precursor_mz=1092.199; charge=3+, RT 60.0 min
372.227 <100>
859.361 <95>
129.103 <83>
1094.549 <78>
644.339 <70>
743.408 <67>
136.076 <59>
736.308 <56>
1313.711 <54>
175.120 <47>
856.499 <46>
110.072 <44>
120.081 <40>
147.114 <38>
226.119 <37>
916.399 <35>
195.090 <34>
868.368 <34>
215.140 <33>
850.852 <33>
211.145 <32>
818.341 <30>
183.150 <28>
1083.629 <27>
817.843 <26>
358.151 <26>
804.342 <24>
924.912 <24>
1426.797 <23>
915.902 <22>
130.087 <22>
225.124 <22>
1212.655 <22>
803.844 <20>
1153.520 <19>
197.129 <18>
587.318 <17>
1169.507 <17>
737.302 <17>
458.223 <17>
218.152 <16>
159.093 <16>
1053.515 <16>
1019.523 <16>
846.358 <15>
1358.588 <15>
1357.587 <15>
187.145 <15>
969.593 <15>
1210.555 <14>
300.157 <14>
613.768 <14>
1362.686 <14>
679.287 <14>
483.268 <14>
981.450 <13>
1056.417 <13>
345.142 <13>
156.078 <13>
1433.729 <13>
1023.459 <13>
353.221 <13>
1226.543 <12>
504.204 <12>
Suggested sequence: NPYEYHHDLGMNYTLITENLIVGSQPQK - almost certain, 99%
Modifications: none
Molecular formula: C146H220N38O46S
Bonds covered: 19 of 27
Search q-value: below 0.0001
Observed mass: 3273.575 Da
Residues the ladder does not order: N1-H6, H7-D8, S24-Q25, P26-Q27
Peak annotations: immonium H (110.072), y1-18 (129.103), y1-17 (130.087), immonium Y (136.076), y1 (147.114), internal-TL-28 (187.145), internal-TL-18 (197.129), internal-TL (215.140), internal-QP (226.119), internal-TEN (345.142), y3 (372.227), y5 (587.318), b10^2 (613.768), y6 (644.339), b11^2 (679.287), b12^2 (736.308), y7 (743.408), b6 (804.342), b13^2 (817.843), b13^2 isotope (818.341), y8 (856.499), b14-18^2 (859.361), b14^2 (868.368), b15-18^2 (915.902), b15-17^2 (916.399), b15^2 (924.912), b16^2 (981.450), b17-17^2 (1023.459), b8 (1056.417), y10 (1083.629), b19^2 (1153.520), b9 (1169.507), y11 (1212.655), b10 (1226.543), y12 (1313.711), y13 (1426.797)

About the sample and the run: Enzyme used for proteolysis: trypsin. Precursors were fragmented using HCD.